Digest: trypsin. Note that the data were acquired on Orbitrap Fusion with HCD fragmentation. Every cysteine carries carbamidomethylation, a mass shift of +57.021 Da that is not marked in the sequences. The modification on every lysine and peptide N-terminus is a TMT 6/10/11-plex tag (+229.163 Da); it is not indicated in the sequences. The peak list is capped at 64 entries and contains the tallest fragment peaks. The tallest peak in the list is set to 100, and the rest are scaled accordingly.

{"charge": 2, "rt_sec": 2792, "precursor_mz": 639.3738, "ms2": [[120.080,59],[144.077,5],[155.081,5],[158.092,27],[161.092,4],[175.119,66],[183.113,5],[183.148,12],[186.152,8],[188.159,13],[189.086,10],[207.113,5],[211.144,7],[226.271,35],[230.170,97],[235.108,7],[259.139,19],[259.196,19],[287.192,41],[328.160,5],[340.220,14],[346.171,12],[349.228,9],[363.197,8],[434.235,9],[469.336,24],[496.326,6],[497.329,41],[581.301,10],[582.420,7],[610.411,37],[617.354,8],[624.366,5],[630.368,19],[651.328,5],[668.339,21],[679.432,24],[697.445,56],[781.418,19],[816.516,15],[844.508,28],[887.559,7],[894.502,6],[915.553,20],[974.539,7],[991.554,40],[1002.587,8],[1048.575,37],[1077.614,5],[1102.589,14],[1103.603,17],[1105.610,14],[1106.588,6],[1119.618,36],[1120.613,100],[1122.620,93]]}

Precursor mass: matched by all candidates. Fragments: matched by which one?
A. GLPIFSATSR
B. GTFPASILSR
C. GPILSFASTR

Chosen: C (GPILSFASTR). Per candidate, the matched b and y ions number 11 for A, 3 for B and 15 for C.

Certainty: confident
Identified fragments:
175.119 → y1
363.197 → y3
434.235 → y4
581.301 → y5
668.339 → y6
781.418 → y7
894.502 → y8
991.554 → y9
287.192 → b1
497.329 → b3
610.411 → b4
697.445 → b5
844.508 → b6
915.553 → b7
1002.587 → b8
158.092 → y1-NH3
259.139 → y2-NH3
346.171 → y3-NH3
974.539 → y9-NH3
679.432 → b5-H2O
259.196 → a1
469.336 → a3
582.420 → a4
816.516 → a6
887.559 → a7
630.368 → precursor-H2O++
161.092 → internal ST-CO
183.148 → internal PI-CO
189.086 → internal ST
207.113 → internal SF-CO
211.144 → internal PI
235.108 → internal SF
120.080 → F immonium
230.170 → intact tag